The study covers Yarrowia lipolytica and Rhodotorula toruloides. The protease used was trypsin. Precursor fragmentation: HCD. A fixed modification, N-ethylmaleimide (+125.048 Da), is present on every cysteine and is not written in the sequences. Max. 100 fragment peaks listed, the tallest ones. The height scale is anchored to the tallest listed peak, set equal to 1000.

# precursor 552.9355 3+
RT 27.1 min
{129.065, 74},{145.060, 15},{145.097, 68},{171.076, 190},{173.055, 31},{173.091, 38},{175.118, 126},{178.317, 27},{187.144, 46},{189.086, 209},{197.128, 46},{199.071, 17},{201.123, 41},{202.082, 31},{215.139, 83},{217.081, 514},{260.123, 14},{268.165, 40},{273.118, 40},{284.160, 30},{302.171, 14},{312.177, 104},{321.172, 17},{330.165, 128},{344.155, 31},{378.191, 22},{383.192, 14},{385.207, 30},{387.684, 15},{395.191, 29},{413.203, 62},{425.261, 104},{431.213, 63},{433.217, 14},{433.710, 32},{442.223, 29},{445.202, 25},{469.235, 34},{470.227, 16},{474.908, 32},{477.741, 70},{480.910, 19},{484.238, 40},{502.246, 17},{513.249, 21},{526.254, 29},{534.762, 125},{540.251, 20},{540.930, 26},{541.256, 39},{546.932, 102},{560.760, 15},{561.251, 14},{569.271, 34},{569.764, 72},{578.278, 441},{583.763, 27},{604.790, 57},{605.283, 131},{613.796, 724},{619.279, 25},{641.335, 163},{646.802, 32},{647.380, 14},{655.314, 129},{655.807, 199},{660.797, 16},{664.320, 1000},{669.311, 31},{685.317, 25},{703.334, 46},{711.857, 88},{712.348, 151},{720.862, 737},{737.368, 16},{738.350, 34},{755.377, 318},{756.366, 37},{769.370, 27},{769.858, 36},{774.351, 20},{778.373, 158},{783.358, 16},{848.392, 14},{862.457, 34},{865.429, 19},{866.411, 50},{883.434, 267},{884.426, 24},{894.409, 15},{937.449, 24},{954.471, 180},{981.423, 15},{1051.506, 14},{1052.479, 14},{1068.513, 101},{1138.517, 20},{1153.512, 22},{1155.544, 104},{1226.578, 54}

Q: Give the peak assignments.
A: 175.118 y1 +R | 312.177 y2 +H | 425.261 y3 +L | 641.335 y5 +SE | 321.172 y5²⁺ | 755.377 y6 +N | 378.191 y6²⁺ | 883.434 y7 +Q | 442.223 y7²⁺ | 954.471 y8 +A | 477.741 y8²⁺ | 1068.513 y9 +N | 534.762 y9²⁺ | 1155.544 y10 +S | 578.278 y10²⁺ | 1226.578 y11 +A | 613.796 y11²⁺ | 664.320 y12²⁺ +T | 720.862 y13²⁺ +L | 480.910 y13³⁺ | 778.373 y14²⁺ +D | 217.081 b2 +TD | 330.165 b3 +L | 431.213 b4 +T | 502.246 b5 +A | 737.368 y6-H2O | 738.350 y6-NH3 | 865.429 y7-H2O | 866.411 y7-NH3 | 433.217 y7-H2O²⁺ | 433.710 y7-NH3²⁺ | 937.449 y8-NH3 | 526.254 y9-NH3²⁺ | 1138.517 y10-NH3 | 569.271 y10-H2O²⁺ | 569.764 y10-NH3²⁺ | 604.790 y11-H2O²⁺ | 605.283 y11-NH3²⁺ | 655.314 y12-H2O²⁺ | 655.807 y12-NH3²⁺ | 711.857 y13-H2O²⁺ | 712.348 y13-NH3²⁺ | 769.370 y14-H2O²⁺ | 769.858 y14-NH3²⁺ | 199.071 b2-H2O | 413.203 b4-H2O | 484.238 b5-H2O | 685.317 b7-H2O | 189.086 a2 | 302.171 a3 | 546.932 p-H2O³⁺ | 145.097 internal-TA-CO | 173.091 internal-TA | 187.144 internal-LT-CO | 197.128 internal-LT-H2O | 202.082 internal-SN | 215.139 internal-LT | 260.123 internal-TAS | 273.118 internal-ASN | 344.155 internal-ASNA

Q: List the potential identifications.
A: TDLTASNAQNSELHR (very strong)